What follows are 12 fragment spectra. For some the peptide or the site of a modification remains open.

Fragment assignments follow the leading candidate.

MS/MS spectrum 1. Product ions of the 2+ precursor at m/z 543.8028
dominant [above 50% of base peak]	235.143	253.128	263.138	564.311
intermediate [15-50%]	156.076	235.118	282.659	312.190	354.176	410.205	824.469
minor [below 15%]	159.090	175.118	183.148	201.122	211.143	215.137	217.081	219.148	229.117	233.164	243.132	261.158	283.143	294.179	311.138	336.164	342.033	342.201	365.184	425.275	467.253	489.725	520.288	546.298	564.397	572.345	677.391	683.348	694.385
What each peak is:
156.076,y1
253.128,y2
354.176,y3
564.311,y5
282.659,y5(2+)
677.391,y6
824.469,y7
263.138,b2
410.205,b3
235.118,y2-H2O
336.164,y3-H2O
546.298,y5-H2O
235.143,a2
183.148,internal LP-CO
211.143,internal LP
215.137,internal IT
233.164,internal FL-CO
261.158,internal FL
283.143,internal YF-CO
294.179,internal PIT-H2O
311.138,internal YF
312.190,internal PIT
425.275,internal LPIT
ID: VYFLPITPH 99%
Mods: none
Elemental formula: C55H79N11O12
Theoretical neutral mass: 1085.5910 Da
Share of listed intensity explained: 91%
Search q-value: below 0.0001

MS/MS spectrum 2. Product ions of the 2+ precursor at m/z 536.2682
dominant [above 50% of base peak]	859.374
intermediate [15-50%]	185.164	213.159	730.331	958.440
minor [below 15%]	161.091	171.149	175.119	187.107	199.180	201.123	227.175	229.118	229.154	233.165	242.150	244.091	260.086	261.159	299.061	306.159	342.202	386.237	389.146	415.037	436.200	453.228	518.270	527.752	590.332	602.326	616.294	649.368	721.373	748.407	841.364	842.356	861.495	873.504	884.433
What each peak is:
175.119,y1
306.159,y2
453.228,y3
616.294,y4
730.331,y5
859.374,y6
958.440,y7
213.159,b2
342.202,b3
436.200,y3-NH3
841.364,y6-H2O
842.356,y6-NH3
185.164,a2
527.752,parent-NH3(2+)
201.123,internal VE-CO
229.118,internal VE
244.091,internal EN
ID: IVENYFMR 99%
Mods: none
Elemental formula: C49H74N12O13S
Theoretical neutral mass: 1070.5219 Da
Share of listed intensity explained: 76%
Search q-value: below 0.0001

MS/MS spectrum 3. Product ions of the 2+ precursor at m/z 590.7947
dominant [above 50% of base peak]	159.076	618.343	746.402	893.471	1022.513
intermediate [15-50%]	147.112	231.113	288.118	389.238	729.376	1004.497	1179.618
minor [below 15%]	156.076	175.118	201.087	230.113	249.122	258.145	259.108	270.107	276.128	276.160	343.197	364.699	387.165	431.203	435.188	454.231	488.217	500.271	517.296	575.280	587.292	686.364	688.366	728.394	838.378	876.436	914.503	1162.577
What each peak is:
147.112,y1
389.238,y3
517.296,y4
618.343,y5
746.402,y6
893.471,y7
1022.513,y8
159.076,b2
288.118,b3
435.188,b4
258.145,y2-H2O
500.271,y4-NH3
728.394,y6-H2O
729.376,y6-NH3
364.699,y6-H2O(2+)
1004.497,y8-H2O
270.107,b3-H2O
201.087,internal AE
230.113,internal QT
343.197,internal TQL
ID: SAEFQTQLEK 99%
Mods: none
Elemental formula: C51H81N13O19
Theoretical neutral mass: 1179.5772 Da
Share of listed intensity explained: 76%
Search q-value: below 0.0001

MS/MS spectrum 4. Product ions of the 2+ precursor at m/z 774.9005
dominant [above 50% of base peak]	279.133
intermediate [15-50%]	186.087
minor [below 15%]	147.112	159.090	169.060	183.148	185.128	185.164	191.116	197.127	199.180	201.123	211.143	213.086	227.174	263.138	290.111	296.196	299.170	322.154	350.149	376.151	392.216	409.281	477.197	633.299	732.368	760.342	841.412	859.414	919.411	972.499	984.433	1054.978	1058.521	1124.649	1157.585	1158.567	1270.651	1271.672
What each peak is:
279.133,y2
392.216,y3
186.087,b2
299.170,b3
1058.521,b10
1157.585,b11
1270.651,b12
169.060,b2-NH3
183.148,internal LP-CO
197.127,internal PV
211.143,internal LP
213.086,internal PD
296.196,internal PVV
376.151,internal PDY
409.281,internal PVVL
477.197,internal PDYT
ID: GQLPDYTSPVVLPY 75%

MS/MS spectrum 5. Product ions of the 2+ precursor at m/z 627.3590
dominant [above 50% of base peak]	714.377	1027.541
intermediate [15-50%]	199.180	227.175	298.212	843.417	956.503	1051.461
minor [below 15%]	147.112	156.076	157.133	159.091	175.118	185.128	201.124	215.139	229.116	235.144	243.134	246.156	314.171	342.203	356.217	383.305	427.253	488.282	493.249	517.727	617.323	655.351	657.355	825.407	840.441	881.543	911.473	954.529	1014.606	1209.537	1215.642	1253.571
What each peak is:
175.118,y1
246.156,y2
488.282,y4
617.323,y5
714.377,y6
843.417,y7
956.503,y8
1027.541,y9
227.175,b2
298.212,b3
825.407,y7-H2O
199.180,a2
157.133,internal LA-CO
185.128,internal LA
215.139,internal LE-CO
243.134,internal LE
314.171,internal ALE
427.253,internal LALE
ID: LLALEPELEAR 99%
Mods: none
Elemental formula: C56H96N14O18
Theoretical neutral mass: 1252.7027 Da
Share of listed intensity explained: 80%
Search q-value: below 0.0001

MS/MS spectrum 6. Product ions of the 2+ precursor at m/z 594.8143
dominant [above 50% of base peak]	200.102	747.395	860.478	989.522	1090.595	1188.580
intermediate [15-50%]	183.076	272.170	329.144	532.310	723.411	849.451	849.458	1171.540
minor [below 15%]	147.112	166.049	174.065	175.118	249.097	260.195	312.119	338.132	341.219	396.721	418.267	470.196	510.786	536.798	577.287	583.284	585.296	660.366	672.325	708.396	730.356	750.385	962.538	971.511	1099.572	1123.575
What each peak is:
147.112,y1
260.195,y2
418.267,y4
532.310,y5
660.366,y6
747.395,y7
860.478,y8
989.522,y9
200.102,b2
329.144,b3
971.511,y9-H2O
1099.572,y10-H2O
183.076,b2-NH3
312.119,b3-NH3
ID: AQELSQNSAIK 99%
Mods: none
Elemental formula: C49H85N15O19
Theoretical neutral mass: 1187.6146 Da
Share of listed intensity explained: 51%
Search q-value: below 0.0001

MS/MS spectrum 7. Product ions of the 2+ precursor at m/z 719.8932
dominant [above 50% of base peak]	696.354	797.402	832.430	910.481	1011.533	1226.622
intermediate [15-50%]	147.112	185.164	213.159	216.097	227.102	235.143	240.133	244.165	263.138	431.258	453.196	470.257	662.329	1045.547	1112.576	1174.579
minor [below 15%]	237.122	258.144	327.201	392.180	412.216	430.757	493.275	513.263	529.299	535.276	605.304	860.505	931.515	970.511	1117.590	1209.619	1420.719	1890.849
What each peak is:
147.112,y1
244.165,y2
470.257,y4
696.354,y6
797.402,y7
910.481,y8
1011.533,y9
1112.576,y10
1226.622,y11
213.159,b2
327.201,b3
529.299,b5
605.304,y11-NH3(2+)
185.164,a2
216.097,internal NT
227.102,internal PE
453.196,internal PEPE
ID: LVNTTITPEPEPK 99%
Mods: none
Elemental formula: C64H107N15O22
Theoretical neutral mass: 1437.7715 Da
Share of listed intensity explained: 63%
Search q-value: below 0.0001

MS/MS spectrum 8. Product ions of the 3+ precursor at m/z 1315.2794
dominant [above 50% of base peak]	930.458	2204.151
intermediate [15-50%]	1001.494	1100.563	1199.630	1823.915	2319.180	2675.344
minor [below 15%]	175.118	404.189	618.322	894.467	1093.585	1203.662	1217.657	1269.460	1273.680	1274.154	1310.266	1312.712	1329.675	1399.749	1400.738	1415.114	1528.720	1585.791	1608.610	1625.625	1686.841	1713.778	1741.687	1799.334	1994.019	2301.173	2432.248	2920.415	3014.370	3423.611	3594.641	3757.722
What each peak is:
175.118,y1
404.189,y3
618.322,y5
930.458,y8
1001.494,y9
1100.563,y10
1199.630,y11
1312.712,y12
1399.749,y13
1585.791,y15
1686.841,y16
1823.915,y17
1994.019,y19
2204.151,y21
2319.180,y22
2432.248,y23
2675.344,y25
3423.611,y32
3594.641,y34
3757.722,y35
1269.460,b12
1625.625,b15
3014.370,b29
1093.585,y21-H2O(2+)
2301.173,y22-H2O
1329.675,y25-NH3(2+)
1608.610,b15-NH3
ID: DAYGNCVT[-18.0106]VCNM[+15.9949]ENLDPLGIHTGESIVVAPSQTLNDR 70% / D[-18.0106]AYGNCVTVCNM[+15.9949]ENLDPLGIHTGESIVVAPSQTLNDR 5%
The fragments leave the site open.

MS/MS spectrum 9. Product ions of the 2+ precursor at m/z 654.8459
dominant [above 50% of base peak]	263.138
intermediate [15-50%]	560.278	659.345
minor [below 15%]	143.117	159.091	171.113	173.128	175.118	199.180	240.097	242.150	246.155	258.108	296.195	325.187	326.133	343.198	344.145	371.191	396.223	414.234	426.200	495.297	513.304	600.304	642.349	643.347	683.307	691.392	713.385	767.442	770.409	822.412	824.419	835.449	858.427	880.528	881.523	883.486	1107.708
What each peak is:
263.138,y2
426.200,y3
171.113,b2
242.150,b3
343.198,b4
414.234,b5
513.304,b6
642.349,b7
770.409,b8
883.486,b9
325.187,b4-H2O
396.223,b5-H2O
495.297,b6-H2O
143.117,a2
240.097,internal EQ-H2O
258.108,internal EQ
371.191,internal EQI
ID: AVATAVEQIYPF 99%
Mods: none
Elemental formula: C62H93N13O18
Theoretical neutral mass: 1307.6762 Da
Share of listed intensity explained: 54%
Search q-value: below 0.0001

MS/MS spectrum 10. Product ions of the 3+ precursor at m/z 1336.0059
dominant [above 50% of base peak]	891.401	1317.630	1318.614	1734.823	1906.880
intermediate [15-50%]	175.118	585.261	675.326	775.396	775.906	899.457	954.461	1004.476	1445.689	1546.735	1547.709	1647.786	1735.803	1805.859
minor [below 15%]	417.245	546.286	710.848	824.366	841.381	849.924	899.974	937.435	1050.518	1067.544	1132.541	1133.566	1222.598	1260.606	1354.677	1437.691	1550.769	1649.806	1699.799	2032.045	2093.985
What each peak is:
175.118,y1
417.245,y3
546.286,y4
675.326,y5
891.401,y7
1004.476,y8
1132.541,y9
1260.606,y10
1317.630,y11
1445.689,y12
1546.735,y13
1647.786,y14
1734.823,y15
1805.859,y16
1906.880,y17
585.261,b5
841.381,b7
954.461,b8
1067.544,b9
824.366,b7-NH3
937.435,b8-NH3
1050.518,b9-NH3
1437.691,b13-NH3
1550.769,b14-NH3
ID: NNENLQQILTNATIM[+15.9949]VVSVTASTTQGQQLSEEELER via the M+1 peak 90%
Mods: oxidation on M15
Elemental formula: C165H278N48O65S
Theoretical neutral mass: 4003.9644 Da
Share of listed intensity explained: 68%

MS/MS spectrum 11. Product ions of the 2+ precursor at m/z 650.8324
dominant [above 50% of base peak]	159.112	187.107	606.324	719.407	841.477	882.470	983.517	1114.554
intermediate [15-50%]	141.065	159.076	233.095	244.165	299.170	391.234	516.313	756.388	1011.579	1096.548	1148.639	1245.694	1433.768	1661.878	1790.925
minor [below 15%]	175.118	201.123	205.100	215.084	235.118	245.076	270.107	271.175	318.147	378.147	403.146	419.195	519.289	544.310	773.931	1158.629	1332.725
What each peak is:
244.165,y2
391.234,y3
519.289,y4
606.324,y5
719.407,y6
882.470,y7
983.517,y8
1114.554,y9
187.107,b2
318.147,b3
419.195,b4
1096.548,y9-H2O
159.112,a2
201.123,internal LS
205.100,internal MT-CO
215.084,internal MT-H2O
233.095,internal MT
ID: SVMTYLSQFPK 99%
Mods: none
Elemental formula: C60H93N13O17S
Theoretical neutral mass: 1299.6533 Da
Share of listed intensity explained: 59%
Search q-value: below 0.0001

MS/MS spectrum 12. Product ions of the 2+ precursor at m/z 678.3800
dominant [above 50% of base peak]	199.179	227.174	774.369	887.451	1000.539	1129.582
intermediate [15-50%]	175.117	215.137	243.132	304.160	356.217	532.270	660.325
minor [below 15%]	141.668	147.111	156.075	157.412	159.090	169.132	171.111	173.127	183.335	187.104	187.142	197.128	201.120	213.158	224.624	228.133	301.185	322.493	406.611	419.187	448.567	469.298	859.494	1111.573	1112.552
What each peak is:
175.117,y1
304.160,y2
419.187,y3
532.270,y4
660.325,y5
774.369,y6
887.451,y7
1000.539,y8
1129.582,y9
227.174,b2
356.217,b3
469.298,b4
1111.573,y9-H2O
1112.552,y9-NH3
199.179,a2
215.137,internal LE-CO
228.133,internal LN
243.132,internal LE
ID: LLELLNQLDER 99%
Mods: none
Elemental formula: C59H102N16O20
Theoretical neutral mass: 1354.7456 Da
Share of listed intensity explained: 90%
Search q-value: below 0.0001

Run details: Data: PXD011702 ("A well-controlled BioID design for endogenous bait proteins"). Sample source (organism): Homo sapiens. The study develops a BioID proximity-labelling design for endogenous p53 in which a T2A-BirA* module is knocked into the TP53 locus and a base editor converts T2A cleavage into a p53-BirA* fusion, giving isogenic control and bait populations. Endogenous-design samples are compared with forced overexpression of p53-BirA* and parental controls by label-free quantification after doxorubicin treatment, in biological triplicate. Digest: trypsin. Instrument: Q Exactive. Fragments with a clear isotope pattern were recalculated as singly charged ions.